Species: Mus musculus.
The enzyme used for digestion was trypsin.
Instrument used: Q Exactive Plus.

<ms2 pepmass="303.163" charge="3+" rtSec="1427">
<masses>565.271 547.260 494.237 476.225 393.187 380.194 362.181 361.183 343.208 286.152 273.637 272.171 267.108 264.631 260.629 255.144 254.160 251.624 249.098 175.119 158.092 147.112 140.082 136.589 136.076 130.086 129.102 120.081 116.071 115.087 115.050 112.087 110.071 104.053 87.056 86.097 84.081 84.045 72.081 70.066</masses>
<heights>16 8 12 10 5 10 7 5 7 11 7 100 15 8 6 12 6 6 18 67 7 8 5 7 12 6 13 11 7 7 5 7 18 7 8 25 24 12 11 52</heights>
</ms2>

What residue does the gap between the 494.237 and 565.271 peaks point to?
A difference of 71.034 is observed; it matches alanine (A), residue mass 71.037.

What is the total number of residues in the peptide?
A total of 8 residues.

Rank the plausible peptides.
EHLNAAPR - confident, 99%

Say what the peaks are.
y1 at 175.119; y2 at 272.171; y2^2 at 136.589; y3 at 343.208; b2 at 267.108; b3 at 380.194; b4 at 494.237; b5 at 565.271; y1-NH3 at 158.092; y2-H2O at 254.160; y2-NH3 at 255.144; b2-H2O at 249.098; b3-H2O at 362.181; b4-H2O at 476.225; b5-H2O at 547.260; imm. P at 70.066; imm. E-H2O at 84.045; imm. L/I at 86.097; imm. N at 87.056; imm. H at 110.071; imm. R-NH3 at 112.087

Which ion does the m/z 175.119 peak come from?
m/z 175.119 is y1: the last residue (R), charge 1+.

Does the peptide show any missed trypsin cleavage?
No missed sites.

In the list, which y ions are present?
y1, y2 and y3.